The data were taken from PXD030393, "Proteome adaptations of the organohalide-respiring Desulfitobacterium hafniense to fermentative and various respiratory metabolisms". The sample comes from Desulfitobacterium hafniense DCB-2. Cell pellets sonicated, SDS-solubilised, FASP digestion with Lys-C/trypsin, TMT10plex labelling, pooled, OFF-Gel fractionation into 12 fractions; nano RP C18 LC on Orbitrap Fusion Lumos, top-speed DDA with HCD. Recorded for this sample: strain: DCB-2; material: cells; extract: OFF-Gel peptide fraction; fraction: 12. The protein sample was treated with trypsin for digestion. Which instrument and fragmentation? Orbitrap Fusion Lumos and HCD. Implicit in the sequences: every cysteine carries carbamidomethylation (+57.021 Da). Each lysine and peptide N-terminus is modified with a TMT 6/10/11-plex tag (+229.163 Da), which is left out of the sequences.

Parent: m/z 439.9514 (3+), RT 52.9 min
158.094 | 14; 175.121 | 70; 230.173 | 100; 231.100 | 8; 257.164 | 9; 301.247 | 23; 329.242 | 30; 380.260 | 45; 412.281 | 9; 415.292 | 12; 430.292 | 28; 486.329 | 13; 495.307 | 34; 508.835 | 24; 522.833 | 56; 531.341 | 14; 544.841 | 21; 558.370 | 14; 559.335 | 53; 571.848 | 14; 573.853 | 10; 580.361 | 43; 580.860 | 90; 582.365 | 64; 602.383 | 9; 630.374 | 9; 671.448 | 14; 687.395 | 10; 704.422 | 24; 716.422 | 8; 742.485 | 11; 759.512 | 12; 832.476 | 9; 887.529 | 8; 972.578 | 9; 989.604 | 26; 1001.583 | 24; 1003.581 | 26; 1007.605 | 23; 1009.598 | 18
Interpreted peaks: y1-NH3 = 158.094; y1 = 175.121; cleaved tag = 230.173; internal TE = 231.100; y2-NH3 = 257.164; a1 = 301.247; b1 = 329.242; y5++ = 380.260; b2-H2O = 412.281; internal GK = 415.292; b2 = 430.292; internal AGK = 486.329; y7++ = 495.307; b6++ = 522.833; a3 = 531.341; b3 = 559.335; b4 = 630.374; y4-NH3 = 671.448; b5 = 687.395; y5-NH3 = 742.485; y5 = 759.512; y7-NH3 = 972.578; y7 = 989.604
Top candidate: VTEAGKVR
Probability: 99%
Elemental formula: C52[13C]8H106N14[15N]2O16
Theoretical neutral mass: 1316.8182 Da
Error: +10.8 ppm
Intensity explained: 59%
From protein: Large ribosomal subunit protein uL24 (rplX, B8G1X7)
Residues: 92-99
Order taken from the database: none